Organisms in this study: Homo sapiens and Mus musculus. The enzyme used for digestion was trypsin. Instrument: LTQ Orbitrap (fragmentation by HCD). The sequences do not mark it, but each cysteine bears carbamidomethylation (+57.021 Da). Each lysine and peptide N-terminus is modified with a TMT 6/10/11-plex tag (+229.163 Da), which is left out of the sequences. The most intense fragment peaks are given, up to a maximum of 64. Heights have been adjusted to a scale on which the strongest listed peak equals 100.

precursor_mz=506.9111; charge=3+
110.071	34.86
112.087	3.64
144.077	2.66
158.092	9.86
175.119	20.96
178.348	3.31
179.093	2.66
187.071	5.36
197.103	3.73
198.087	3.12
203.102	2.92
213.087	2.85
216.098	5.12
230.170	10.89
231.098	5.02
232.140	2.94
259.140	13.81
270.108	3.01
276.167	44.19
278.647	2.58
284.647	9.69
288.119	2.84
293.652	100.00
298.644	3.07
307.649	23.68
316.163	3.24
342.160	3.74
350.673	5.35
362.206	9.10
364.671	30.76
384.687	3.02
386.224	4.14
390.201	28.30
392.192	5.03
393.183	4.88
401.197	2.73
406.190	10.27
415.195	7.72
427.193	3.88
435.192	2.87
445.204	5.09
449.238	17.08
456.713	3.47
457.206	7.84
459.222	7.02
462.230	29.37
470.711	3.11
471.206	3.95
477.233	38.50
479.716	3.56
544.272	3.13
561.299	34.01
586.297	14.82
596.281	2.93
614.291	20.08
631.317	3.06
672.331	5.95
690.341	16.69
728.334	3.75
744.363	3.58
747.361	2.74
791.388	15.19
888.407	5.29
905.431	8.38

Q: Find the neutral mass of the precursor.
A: 1517.711 Da; that is (m/z − 1.00728) times 3.

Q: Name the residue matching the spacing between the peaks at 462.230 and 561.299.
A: They sit 99.069 apart, and that matches valine (V) (residue mass 99.068).

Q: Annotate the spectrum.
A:
imm(H) 110.07
imm(R-NH3) 112.09
y1-NH3 158.09
y1 175.12
internal GE 187.07
internal NT-H2O 198.09
internal TE-CO 203.10
internal TE-H2O 213.09
internal NT 216.10
intact tag 230.17
internal TE 231.10
y2-NH3 259.14
internal GET-H2O 270.11
y2 276.17
internal GET 288.12
b3-H2O++ 298.64
b3++ 307.65
a1 362.21
b4++ 364.67
b1 390.20
b5-H2O++ 406.19
b5++ 415.20
y4-NH3 445.20
a2 449.24
b2-H2O 459.22
y4 462.23
b6-H2O++ 470.71
b6-NH3++ 471.21
b2 477.23
b6++ 479.72
y5-NH3 544.27
y5 561.30
a3 586.30
b3-H2O 596.28
b3 614.29
y6-H2O 672.33
y6 690.34
b4 728.33
y7 791.39
y8-NH3 888.41
y8 905.43

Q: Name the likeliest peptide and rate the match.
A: CSHNTEVGETR - confident, 99%